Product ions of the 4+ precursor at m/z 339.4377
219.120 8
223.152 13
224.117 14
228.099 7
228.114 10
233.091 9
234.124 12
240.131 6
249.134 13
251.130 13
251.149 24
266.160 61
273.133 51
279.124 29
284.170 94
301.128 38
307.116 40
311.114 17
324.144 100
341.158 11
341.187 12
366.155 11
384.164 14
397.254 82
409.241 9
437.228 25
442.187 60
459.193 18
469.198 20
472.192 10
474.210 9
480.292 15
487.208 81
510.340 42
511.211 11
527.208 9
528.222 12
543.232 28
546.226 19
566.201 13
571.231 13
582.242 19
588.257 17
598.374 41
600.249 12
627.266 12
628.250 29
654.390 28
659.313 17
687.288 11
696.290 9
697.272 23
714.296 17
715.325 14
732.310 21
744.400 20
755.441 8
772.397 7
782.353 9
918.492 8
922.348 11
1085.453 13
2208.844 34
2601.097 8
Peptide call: IWHYTGSLLHK
Assignment confidence: high, 98%
Molecular formula: C65H95N17O15 | Precursor error: +1.7 ppm | Intensity explained: 33% | Organism: Mus musculus
Annotated peaks:
219.120 8 b3++
223.152 13 unknown
224.117 14 unknown
228.099 7 unknown
228.114 10 unknown
233.091 9 unknown
234.124 12 unknown
240.131 6 unknown
249.134 13 unknown
251.130 13 unknown
251.149 24 unknown
266.160 61 y2-H2O
273.133 51 unknown
279.124 29 unknown
284.170 94 y2
301.128 38 unknown
307.116 40 unknown
311.114 17 unknown
324.144 100 unknown
341.158 11 unknown
341.187 12 unknown
366.155 11 unknown
384.164 14 unknown
397.254 82 y3
409.241 9 a3
437.228 25 b3
442.187 60 unknown
459.193 18 int. HYTG
469.198 20 unknown
472.192 10 unknown
474.210 9 unknown
480.292 15 unknown
487.208 81 int. WHY
510.340 42 y4
511.211 11 unknown
527.208 9 unknown
528.222 12 unknown
543.232 28 unknown
546.226 19 unknown
566.201 13 unknown
571.231 13 unknown
582.242 19 unknown
588.257 17 int. WHYT
598.374 41 unknown
600.249 12 unknown
627.266 12 unknown
628.250 29 unknown
654.390 28 y6
659.313 17 unknown
687.288 11 unknown
696.290 9 unknown
697.272 23 unknown
714.296 17 unknown
715.325 14 unknown
732.310 21 unknown
744.400 20 unknown
755.441 8 y7
772.397 7 unknown
782.353 9 unknown
918.492 8 y8
922.348 11 unknown
1085.453 13 unknown
2208.844 34 unknown
2601.097 8 unknown

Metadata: Organism(s): Mus musculus. The sample: treatment: proximity-dependent biotinylation of Lima1 interactors; extract: anti-biotin antibody enrichment of biotinylated peptides. Digest: trypsin. The mass spectrometer was timsTOF Pro. Peaks come from MaxQuant's processed lists, in which most multiply charged fragments are given as 1+.